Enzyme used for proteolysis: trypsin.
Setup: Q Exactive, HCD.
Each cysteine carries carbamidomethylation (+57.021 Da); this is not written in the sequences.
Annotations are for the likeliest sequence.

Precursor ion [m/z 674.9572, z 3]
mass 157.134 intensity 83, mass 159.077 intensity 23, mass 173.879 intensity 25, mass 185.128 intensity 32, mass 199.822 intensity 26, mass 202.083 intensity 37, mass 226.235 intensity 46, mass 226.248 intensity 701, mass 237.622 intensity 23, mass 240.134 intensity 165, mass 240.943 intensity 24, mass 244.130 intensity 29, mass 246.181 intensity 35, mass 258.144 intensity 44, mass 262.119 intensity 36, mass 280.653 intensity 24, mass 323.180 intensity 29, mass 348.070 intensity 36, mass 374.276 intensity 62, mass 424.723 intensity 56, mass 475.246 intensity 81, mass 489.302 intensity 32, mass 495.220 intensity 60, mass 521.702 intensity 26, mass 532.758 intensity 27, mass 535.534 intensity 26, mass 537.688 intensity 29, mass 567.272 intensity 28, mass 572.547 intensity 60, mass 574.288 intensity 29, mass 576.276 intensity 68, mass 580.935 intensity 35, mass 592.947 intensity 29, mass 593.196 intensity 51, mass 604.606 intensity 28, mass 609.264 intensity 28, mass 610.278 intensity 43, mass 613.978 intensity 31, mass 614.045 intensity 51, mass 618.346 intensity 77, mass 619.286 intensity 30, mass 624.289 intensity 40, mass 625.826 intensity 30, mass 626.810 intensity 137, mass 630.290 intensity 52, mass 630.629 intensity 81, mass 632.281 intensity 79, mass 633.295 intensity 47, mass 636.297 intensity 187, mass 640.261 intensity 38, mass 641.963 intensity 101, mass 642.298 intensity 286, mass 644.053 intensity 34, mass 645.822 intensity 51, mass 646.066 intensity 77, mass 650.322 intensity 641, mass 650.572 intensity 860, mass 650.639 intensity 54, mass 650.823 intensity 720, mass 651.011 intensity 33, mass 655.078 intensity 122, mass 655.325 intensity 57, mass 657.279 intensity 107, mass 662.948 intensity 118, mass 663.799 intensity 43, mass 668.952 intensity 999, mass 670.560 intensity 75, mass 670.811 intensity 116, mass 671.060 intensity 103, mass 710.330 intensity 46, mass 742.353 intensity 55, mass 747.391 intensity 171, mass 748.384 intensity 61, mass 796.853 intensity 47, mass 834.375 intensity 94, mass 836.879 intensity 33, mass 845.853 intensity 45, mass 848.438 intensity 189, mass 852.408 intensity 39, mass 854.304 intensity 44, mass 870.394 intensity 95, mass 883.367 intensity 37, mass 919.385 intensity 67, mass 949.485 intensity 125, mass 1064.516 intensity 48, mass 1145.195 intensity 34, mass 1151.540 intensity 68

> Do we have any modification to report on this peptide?
Yes, the peptide is modified: phosphorylation on S3.

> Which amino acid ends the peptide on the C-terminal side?
It is lysine (K).

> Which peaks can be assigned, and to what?
y2: 246.181
y3: 374.276
y4: 489.302
y5: 618.346
y6: 747.391
y7: 848.438
y7 2+: 424.723
y8: 949.485
y8 2+: 475.246
y9: 1064.516
y9 2+: 532.758
y10: 1151.540
y10 2+: 576.276
y11 2+: 633.295
y13 2+: 742.353
y15 2+: 883.367
b2: 258.144
b9 2+: 537.688
y10-H2O 2+: 567.272
y11-H2O 2+: 624.289
y15-H3PO4 2+: 834.375
b2-H2O: 240.134
b5-H2O: 593.196
b7-H2O: 854.304
precursor-H3PO4 3+: 642.298
precursor-H2O 3+: 668.952

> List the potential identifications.
EKS[Phospho]DAFNSDTTEEDKVK
Conf.: 99%

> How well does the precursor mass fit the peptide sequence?
We calculate m/z 674.9562, so the error is +1.5 ppm.

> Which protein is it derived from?
5'-3' exoribonuclease 3 (XRN3, Q9FQ03), residues 516 to 532 (not unique: other genes encoding it, 3).

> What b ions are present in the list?
b2 and b9.

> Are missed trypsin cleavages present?
Missed cleavage count: 2; located after K2 and K15.